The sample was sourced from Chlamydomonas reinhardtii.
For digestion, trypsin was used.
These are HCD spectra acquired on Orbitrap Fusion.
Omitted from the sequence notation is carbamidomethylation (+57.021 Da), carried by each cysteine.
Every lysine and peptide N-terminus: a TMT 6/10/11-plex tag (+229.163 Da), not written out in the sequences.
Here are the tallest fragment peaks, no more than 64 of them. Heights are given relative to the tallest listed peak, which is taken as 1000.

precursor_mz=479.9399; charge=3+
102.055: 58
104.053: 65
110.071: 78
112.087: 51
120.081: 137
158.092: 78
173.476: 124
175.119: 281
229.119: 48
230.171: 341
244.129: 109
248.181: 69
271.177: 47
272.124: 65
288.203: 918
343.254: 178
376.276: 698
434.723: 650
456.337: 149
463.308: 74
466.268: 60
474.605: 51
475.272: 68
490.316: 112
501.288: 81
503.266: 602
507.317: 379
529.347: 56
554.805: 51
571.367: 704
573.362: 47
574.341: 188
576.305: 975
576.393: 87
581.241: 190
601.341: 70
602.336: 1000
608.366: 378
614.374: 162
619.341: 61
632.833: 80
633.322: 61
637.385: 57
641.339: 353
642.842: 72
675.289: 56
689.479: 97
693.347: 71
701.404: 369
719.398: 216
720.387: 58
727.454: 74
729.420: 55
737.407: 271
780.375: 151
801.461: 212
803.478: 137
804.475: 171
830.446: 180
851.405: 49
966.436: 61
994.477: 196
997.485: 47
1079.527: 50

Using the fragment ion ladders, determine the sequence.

The neutral mass calculated from the precursor m/z 479.9399 and charge 3+ is 1436.798 Da.

y series, read from the C-terminus, beginning at water plus a proton (19.018):
y1 376.276: +357.258 = K(+229.16)
y2 507.317: +131.041 = M
y3 608.366: +101.049 = T
y4 737.407: +129.041 = E
Step from the last y ion to MH+: 700.40 = residues left unassigned

b ions in order from the N-terminus, measured from a proton (1.007):
b 503.266: +502.259 = a gap that may be C(+57.02) + L/I, or S + W, after taking off the terminal +229.16 (this step gives no order)
b 602.336: +99.070 = V
b 701.404: +99.068 = V
b 830.446: +129.042 = E
Last b ion to whole peptide (MH+, less water): 589.35 = residues left unassigned

The steps fix [502.259 Da]VVETMK, where a mass stands for residues that they leave open.

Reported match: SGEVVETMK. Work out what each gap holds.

The gap of 502.259 is (tmt)-SGE, calculated 502.259.
Its calculated mass is 1436.795 Da, and the precursor gives 1436.798.

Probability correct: 0.99
Fragment assignments:
102.055,immonium E
104.053,immonium M
230.171,tag ion
376.276,y1
475.272,a3
503.266,b3
507.317,y2
574.341,a4
602.336,b4
608.366,y3
701.404,b5
719.398,y4-H2O
720.387,y4-NH3
737.407,y4
830.446,b6